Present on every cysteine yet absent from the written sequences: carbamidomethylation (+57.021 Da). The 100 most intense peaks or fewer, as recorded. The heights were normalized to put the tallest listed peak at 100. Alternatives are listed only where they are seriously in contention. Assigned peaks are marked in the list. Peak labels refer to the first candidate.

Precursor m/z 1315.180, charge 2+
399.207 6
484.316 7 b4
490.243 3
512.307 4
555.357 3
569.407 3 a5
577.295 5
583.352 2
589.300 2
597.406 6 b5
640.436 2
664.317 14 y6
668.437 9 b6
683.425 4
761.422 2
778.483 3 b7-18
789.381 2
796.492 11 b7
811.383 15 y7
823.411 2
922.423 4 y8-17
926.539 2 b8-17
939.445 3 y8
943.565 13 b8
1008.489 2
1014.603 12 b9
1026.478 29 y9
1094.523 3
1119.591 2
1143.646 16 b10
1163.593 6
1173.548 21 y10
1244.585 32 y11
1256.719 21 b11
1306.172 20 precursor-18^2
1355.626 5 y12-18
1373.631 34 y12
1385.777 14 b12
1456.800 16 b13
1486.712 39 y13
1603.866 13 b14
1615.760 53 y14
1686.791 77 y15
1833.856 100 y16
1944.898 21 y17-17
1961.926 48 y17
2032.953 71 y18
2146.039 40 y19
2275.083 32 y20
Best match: LKLELAQFAELEAFSQFSSDLDK, probability 99%
Elemental formula: C120H185N27O39
Monoisotopic mass: 2628.3323 Da
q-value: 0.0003
Protein: ATP synthase subunit alpha, chloroplastic (atpA, P56757)
Neutral mass: 2628.345 Da
Order taken from the database: L1-L3, S18-K23

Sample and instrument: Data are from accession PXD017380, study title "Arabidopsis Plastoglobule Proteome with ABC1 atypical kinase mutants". Species: Arabidopsis thaliana. Experimental condition: strain: Col-0; time: 2.5 weeks growth; medium: soil, 16 hour photoperiod. Protease for the digest: trypsin. Run on Q Exactive.